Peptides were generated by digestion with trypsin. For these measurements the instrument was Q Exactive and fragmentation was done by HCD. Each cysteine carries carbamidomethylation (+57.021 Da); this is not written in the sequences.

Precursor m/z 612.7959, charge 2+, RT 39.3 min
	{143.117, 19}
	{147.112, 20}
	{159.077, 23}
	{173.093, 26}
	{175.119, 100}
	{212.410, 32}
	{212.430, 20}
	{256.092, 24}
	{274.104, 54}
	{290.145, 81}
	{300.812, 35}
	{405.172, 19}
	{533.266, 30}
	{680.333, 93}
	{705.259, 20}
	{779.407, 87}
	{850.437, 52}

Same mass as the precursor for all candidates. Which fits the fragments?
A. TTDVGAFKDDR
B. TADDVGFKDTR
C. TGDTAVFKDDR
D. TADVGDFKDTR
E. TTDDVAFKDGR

C

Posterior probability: 99%
Labelled peaks: {"159.077": "b2", "173.093": "internal TA", "175.119": "y1", "256.092": "b3-H2O", "274.104": "b3", "290.145": "y2", "405.172": "y3", "533.266": "y4", "680.333": "y5", "779.407": "y6", "850.437": "y7"}